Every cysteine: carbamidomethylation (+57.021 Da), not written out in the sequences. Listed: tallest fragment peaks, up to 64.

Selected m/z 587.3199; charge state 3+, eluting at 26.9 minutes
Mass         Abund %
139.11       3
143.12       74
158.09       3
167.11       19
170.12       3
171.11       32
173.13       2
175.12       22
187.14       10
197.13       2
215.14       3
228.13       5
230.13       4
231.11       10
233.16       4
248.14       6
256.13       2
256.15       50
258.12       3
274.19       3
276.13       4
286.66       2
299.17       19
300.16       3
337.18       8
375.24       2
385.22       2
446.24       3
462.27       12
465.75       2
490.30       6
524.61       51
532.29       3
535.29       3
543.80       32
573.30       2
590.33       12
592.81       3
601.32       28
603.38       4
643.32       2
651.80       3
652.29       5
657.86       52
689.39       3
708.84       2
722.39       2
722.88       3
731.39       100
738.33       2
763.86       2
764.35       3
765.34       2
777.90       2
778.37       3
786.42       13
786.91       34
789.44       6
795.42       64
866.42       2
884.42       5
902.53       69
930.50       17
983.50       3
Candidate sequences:
1. AVQFIDRPGSVQSTVR (confidence 0.99)
Modifications: none; Monoisotopic mass: 1758.9377 Da; Error: +0.1 ppm; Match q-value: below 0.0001; Species: Myxococcus xanthus; Precursor neutral mass: 1758.938 Da; Order taken from the database: A1-V2, P8-S10
Annotated peaks: y1 +R at 175.12 | y2 +V at 274.19 | y3 +T at 375.24 | y4 +S at 462.27 | y5 +Q at 590.33 | y6 +V at 689.39 | y9 +PGS at 930.50 | y9(2+) at 465.75 | y10(2+) +R at 543.80 | y11(2+) +D at 601.32 | y12(2+) +I at 657.86 | y13(2+) +F at 731.39 | y14(2+) +Q at 795.42 | b2 +AV at 171.11 | b3 +Q at 299.17 | b4 +F at 446.24 | y1-NH3 at 158.09 | y5-NH3 at 573.30 | y5-H2O(2+) at 286.66 | y10-NH3(2+) at 535.29 | y11-NH3(2+) at 592.81 | y13-H2O(2+) at 722.39 | y13-NH3(2+) at 722.88 | y14-H2O(2+) at 786.42 | y14-NH3(2+) at 786.91 | a2 at 143.12 | int. VQ at 228.13 | int. QF-CO at 248.14 | int. QF at 276.13 | int. IDR at 385.22 | int. FIDR at 532.29

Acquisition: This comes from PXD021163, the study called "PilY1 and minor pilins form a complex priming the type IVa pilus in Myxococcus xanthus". Taxonomy: Myxococcus xanthus DK 1622. Sample details: strain: DK1622 derivative. The digesting enzyme was trypsin. Recorded on Q Exactive.